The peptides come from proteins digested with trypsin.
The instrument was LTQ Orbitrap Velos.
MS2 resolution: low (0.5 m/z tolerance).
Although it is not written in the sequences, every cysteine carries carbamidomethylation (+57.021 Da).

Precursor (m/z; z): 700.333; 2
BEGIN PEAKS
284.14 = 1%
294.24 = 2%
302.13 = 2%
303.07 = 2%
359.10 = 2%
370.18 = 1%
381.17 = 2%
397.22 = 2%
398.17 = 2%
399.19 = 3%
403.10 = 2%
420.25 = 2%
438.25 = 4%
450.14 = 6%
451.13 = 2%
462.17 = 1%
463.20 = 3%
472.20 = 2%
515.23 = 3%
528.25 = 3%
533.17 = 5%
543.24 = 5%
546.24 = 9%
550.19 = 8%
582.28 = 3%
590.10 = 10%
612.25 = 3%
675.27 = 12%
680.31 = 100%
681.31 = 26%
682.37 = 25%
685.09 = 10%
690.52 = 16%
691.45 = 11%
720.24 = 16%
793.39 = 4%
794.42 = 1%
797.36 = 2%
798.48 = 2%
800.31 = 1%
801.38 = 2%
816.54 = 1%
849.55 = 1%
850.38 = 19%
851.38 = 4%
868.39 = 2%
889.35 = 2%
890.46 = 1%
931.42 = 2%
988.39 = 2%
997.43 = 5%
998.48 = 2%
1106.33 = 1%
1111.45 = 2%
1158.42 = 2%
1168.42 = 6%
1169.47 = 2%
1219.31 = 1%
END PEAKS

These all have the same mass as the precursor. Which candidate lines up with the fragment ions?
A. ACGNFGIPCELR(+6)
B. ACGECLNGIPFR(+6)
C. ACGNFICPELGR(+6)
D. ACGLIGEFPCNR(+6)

A, sequence ACGNFGIPCELR(+6). For the b and y ions, the match counts are 13 for A, 4 for B, 7 for C and 5 for D.

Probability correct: 99%
Peak annotations: [(680.31, "y5"), (793.39, "y6 +I"), (850.38, "y7 +G"), (997.43, "y8 +F"), (1168.42, "y10 +GN"), (550.19, "b5"), (720.24, "b7 +GI"), (1106.33, "b10 +PCE"), (533.17, "b5-NH3"), (590.10, "b6-NH3"), (681.31, "y5 isotope"), (794.42, "y6 isotope"), (851.38, "y7 isotope"), (998.48, "y8 isotope"), (1169.47, "y10 isotope")]